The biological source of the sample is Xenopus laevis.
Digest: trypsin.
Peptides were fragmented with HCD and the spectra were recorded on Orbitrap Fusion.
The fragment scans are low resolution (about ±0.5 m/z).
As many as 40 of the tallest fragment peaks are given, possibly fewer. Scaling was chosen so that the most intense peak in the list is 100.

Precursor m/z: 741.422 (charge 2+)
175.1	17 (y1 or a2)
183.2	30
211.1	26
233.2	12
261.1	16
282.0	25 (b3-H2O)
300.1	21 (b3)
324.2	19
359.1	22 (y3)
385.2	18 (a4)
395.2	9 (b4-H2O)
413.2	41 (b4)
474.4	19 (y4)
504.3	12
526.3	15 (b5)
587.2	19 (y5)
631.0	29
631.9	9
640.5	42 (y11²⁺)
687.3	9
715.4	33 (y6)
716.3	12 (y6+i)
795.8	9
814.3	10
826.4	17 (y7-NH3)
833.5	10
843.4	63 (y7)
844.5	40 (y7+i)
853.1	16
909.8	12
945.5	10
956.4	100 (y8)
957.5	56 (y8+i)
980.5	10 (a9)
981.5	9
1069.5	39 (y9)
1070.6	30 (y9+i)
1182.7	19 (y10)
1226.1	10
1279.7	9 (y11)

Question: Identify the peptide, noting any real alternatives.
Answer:
1) DSPLLLQQIDALR | 0.99

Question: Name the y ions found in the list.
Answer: y3, y4, y5, y6, y7, y8, y9, y10 and y11.

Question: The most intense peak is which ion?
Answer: The peak at m/z 956.4 is y8: the last 8 residues (LQQIDALR), charge 1+.